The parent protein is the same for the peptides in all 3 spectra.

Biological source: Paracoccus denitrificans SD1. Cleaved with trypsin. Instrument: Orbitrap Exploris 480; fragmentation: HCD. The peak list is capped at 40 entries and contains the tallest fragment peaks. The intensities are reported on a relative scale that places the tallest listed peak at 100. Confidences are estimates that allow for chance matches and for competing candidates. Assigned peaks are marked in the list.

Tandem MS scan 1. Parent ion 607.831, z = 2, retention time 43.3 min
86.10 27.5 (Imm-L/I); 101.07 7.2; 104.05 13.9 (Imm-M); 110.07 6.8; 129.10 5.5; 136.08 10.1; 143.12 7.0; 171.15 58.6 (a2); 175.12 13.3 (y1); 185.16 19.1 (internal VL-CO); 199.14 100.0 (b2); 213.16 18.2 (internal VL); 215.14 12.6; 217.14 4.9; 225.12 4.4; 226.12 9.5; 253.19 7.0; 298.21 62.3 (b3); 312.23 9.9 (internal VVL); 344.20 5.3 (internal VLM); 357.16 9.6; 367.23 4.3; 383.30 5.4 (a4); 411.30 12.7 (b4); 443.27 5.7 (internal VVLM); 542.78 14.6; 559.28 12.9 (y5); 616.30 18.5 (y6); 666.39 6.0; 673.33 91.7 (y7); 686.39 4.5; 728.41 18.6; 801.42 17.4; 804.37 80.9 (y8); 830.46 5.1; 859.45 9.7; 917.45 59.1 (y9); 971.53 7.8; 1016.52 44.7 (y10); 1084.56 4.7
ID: VVVLMGGPSAER (99%)

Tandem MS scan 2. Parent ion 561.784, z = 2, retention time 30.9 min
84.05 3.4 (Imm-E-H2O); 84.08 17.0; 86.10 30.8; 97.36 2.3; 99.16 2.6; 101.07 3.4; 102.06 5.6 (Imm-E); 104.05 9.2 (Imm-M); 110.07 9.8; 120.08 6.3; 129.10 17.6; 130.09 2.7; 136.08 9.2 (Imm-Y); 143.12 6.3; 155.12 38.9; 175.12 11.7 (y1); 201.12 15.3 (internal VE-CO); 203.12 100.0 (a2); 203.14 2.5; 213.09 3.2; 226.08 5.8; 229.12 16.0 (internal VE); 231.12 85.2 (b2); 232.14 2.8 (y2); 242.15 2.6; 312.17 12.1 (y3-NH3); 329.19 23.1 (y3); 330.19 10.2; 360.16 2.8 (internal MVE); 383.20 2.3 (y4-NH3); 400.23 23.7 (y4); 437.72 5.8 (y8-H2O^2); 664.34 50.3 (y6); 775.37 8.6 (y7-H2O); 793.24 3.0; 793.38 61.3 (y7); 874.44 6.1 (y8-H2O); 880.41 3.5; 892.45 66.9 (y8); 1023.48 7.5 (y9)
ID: VMVETYAPGR (99%)

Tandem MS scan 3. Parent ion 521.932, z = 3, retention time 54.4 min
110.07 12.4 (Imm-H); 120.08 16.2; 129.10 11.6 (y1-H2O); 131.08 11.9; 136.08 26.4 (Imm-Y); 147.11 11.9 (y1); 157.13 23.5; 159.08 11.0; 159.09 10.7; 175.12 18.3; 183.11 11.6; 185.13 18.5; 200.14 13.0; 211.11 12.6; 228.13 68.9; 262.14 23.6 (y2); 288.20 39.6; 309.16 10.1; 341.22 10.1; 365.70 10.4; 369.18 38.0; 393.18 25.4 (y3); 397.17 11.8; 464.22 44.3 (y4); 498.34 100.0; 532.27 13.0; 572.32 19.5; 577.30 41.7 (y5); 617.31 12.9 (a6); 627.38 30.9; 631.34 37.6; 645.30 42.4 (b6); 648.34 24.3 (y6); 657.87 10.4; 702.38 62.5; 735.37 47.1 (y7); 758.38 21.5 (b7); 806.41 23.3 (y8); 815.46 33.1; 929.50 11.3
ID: YTHSGVLASALAMDK (99%)
Likely co-fragmented peptide: LNIAVEDLR (2+), giving 175.12 -> y1, 228.13 -> b2, 288.20 -> y2, 341.22 -> b3, 532.27 -> y4, 631.34 -> y5, 702.38 -> y6, 815.46 -> y7, 929.50 -> y8

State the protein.
D-alanine--D-alanine ligase (ddl, A1BAL0).

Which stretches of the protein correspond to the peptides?
VVVLMGGPSAER (16-27), YTHSGVLASALAMDK (94-108), VMVETYAPGR (177-186).

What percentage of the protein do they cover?
A total of 37 of 311 residues (12%).